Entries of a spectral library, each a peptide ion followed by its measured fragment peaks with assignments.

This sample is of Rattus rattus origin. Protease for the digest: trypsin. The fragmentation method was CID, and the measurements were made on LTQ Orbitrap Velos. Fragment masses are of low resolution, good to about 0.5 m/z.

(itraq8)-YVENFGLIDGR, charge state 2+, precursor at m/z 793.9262
232.15 24 y(2)
305.32 4
347.37 6 y(3)
440.39 18 a(1)
467.35 4
468.31 55 b(1)
469.35 7 b(1)+i
531.29 4
539.44 6 a(2)
567.36 21 b(2)
568.38 4 b(2)+i
573.36 3 y(5)
630.42 14 y(6)
631.46 5 y(6)+i
696.47 19 b(3)
697.45 4 b(3)+i
758.62 4
810.44 12 b(4)
811.42 5 b(4)+i
874.57 6 y(8)-NH3
891.57 34 y(8)
892.57 13 y(8)+i
929.62 4 a(5)
957.60 11 b(5)
958.66 5 b(5)+i
1002.50 9 y(9)-H2O
1003.61 7
1014.59 11 b(6)
1015.61 4 b(6)+i
1020.59 37 y(9)
1021.61 20 y(9)+i
1030.54 3
1099.58 3
1119.65 70 y(10)
1120.63 42 y(10)+i
1127.69 14 b(7)
1128.65 6 b(7)+i
1240.79 10 b(8)
1241.71 5 b(8)+i
1264.55 3
1265.65 6
1282.66 100
1283.65 64
1284.65 8
1338.72 4 b(9)-NH3
1354.70 4
1355.71 48 b(9)
1356.74 39 b(9)+i
1357.75 5
1364.63 4
1365.68 3
1366.67 6
1367.71 6
1368.65 14
1369.72 10
1438.77 4
1439.77 3
1440.77 7
1441.76 5
1442.72 6
1443.73 5
1444.74 7
1445.71 5
1446.72 3
Confidence: firm

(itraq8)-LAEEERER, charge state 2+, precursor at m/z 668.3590
201.15 20
286.21 18 y(2)-H2O or y(4)-H2O^2
304.27 35 y(2)
305.28 13
390.46 21 a(1)
400.32 12
415.32 15
418.36 91 b(1)
433.26 20
442.32 16 y(3)-H2O
443.35 13
460.29 39 y(3)
489.37 34 b(2)
529.36 17
562.39 12
571.35 16 y(4)-H2O
572.26 19
581.34 16 b(7)^2
589.46 60 y(4)
590.49 90 a(3)
602.37 20
617.53 16
618.43 69 b(3)
629.18 18
629.94 12
638.21 100
638.89 48
701.49 15
718.39 33 y(5)
719.46 26
731.44 16
747.47 63 b(4)
748.53 16 b(4)+i
762.46 20
787.41 13
829.39 13 y(6)-H2O
858.47 41 b(5)-H2O
859.47 13 b(5)-H2O+i
875.54 33
876.53 69 b(5)
877.49 28 b(5)+i
900.66 13
901.52 30
918.46 43 y(7)
919.50 20 y(7)+i
971.53 39
972.59 22
988.55 32
989.54 28
990.66 16
1014.53 62
1015.54 29
1031.56 58
1032.57 45
1033.55 14
1057.50 13
1074.61 13
1075.52 12
1100.55 18
1133.71 27
1161.64 68 b(7)
1162.62 31 b(7)+i
1178.59 14
1179.67 24
Confidence: firm

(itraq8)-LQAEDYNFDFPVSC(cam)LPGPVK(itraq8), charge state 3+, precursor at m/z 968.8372
335.22 2
401.44 7 y(5)^2
418.45 2 b(1)
426.27 2
451.37 5 y(1)
458.09 2
466.31 2
546.39 2 b(2)
557.28 3
581.46 1
643.59 3
647.53 5 y(3)
679.71 10 y(10)^2
701.11 4
704.56 4 y(4)
746.57 2 b(4)
753.22 3 y(11)^2
765.80 1
774.35 3 b(10)^2
775.06 3
800.58 5
801.64 100 y(5)
802.61 30 y(5)+i
803.60 4
823.19 4 b(11)^2
861.54 2 b(5)
863.85 2
872.78 11 b(12)^2
873.61 2
906.82 2
907.66 3
914.71 8 y(6)
915.84 4 y(6)+i
916.65 5
933.94 5
987.29 4
1007.35 11
1008.07 2
1024.59 3 b(6)
1025.53 2 b(6)+i
1052.50 4 b(15)^2
1053.32 5
1074.77 4 y(7)
1075.68 1 y(7)+i
1120.76 2
1138.64 4 b(7)
1139.63 2 b(7)+i
1161.70 4 y(8)
1162.75 2 y(8)+i
1227.43 2
1285.65 5 b(8)
1286.65 3 b(8)+i
1301.40 3
1343.73 3
1357.79 2 y(10)
1358.76 2 y(10)+i
1400.68 9 b(9)
1401.68 5 b(9)+i
1546.70 1
1547.76 31 b(10)
1548.75 25 b(10)+i
1549.72 7
1743.91 3 b(12)
1744.88 4 b(12)+i
Confidence: firm

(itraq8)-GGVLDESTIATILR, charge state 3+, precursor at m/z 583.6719
175.09 15 y(1)
245.13 14
288.30 32 y(2)
303.27 15
388.63 12
401.37 36 y(3)
414.29 12
419.65 16
434.31 15
437.39 12
438.42 41
451.39 22
454.29 16
462.50 28
468.29 24
469.32 20
481.83 16 b(7)^2
502.38 100 y(4)
503.38 37 y(4)+i
514.50 79
518.50 73 b(3)
519.44 15 b(3)+i
523.47 71 b(8)-H2O^2
538.28 14
540.27 14
547.27 23
548.40 17
555.40 65
556.45 54
557.39 19
589.08 19 b(9)^2
609.70 48
624.50 81 b(10)^2
631.49 49 b(4)
632.51 21 b(4)+i
659.05 23
666.12 19 y(12)^2 or b(11)-H2O^2
668.47 24
675.18 41 b(11)^2
686.55 47 y(6)
687.59 22 y(6)+i
714.38 100
722.72 71 b(12)-H2O^2
724.49 12
731.70 26 b(12)^2
746.52 38 b(5)
747.57 14 b(5)+i
762.73 22
776.51 46
785.51 15
787.74 22
788.52 31
792.57 12
809.57 12
827.52 30
838.66 34
839.61 18
875.57 37 b(6)
876.52 20 b(6)+i
923.59 59
962.65 12 b(7)
1045.65 47
1046.63 28
1063.67 17 b(8)
Confidence: firm